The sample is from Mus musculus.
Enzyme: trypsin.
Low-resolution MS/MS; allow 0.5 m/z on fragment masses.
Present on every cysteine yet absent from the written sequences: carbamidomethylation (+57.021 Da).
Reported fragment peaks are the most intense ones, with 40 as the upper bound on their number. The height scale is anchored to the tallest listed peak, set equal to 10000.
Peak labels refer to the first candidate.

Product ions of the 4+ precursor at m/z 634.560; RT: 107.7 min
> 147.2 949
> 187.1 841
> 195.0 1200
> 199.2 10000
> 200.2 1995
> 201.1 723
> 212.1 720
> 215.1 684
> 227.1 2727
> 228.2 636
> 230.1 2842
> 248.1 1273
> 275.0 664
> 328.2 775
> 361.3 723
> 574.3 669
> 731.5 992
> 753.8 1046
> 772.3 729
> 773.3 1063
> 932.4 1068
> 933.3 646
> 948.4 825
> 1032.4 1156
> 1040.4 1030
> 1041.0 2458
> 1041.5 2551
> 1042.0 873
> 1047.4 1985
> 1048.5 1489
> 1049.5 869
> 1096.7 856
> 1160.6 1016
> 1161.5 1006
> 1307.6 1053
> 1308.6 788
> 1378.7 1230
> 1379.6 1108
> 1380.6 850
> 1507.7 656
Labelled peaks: {"147.2": "y1 +K", "248.1": "y2 +T", "361.3": "y3 +I", "772.3": "y6 +CNH", "932.4": "y7 +C", "1047.4": "y8 +D", "1160.6": "y9 +I", "1307.6": "y10 +F", "1378.7": "y11 +A", "753.8": "y12^2 +K", "1040.4": "y17^2", "227.1": "b2 +LI", "328.2": "b3 +T", "230.1": "y2-H2O", "199.2": "a2", "933.3": "y7+i", "1048.5": "y8+i", "1308.6": "y10+i", "1379.6": "y11+i"}
Candidate peptides:
- LITQGENCIKAFIDCCNHITK (0.99)
Molecular formula: C107H175N31O34S3; Explained intensity: 59%; Bonds covered: 13 of 20; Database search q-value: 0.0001; Protein: Complement C3 (C3, P01027); Taxon: Mus musculus; Residues whose order the peaks leave open: G5-I9, C16-H18